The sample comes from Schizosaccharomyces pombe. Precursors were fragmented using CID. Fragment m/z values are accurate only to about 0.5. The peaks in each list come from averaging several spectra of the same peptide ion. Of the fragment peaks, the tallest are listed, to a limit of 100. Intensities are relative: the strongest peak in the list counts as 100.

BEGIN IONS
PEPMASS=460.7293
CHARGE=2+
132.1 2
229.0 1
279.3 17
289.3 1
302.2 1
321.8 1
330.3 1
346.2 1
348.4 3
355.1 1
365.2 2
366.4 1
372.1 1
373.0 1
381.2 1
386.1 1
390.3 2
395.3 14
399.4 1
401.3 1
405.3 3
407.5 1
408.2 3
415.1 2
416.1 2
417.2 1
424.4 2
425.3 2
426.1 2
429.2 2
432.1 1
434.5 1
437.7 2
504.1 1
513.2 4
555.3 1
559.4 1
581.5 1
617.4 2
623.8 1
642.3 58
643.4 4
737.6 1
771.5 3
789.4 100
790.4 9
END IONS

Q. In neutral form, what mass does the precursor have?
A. A neutral mass of 919.444 Da follows from (m/z − 1.00728) × 2.

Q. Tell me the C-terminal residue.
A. L/I, leucine or isoleucine.

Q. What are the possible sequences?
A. HEVFEFL - 95%

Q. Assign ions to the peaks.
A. {"789.4": "b6", "642.3": "b5", "279.3": "y2", "395.3": "b6^2", "790.4": "b6 M+1", "513.2": "b4", "643.4": "b5 M+1", "408.2": "y3", "771.5": "b6-H2O"}

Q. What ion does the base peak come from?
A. m/z 789.4 is identified as b6, representing the first 6 residues (HEVFEF), charge 1+.

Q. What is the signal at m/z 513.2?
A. That's b4 at m/z 513.2, in other words the first 4 residues (HEVF), charge 1+.

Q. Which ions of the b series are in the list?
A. b4, b5 and b6.

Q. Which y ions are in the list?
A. y2 and y3.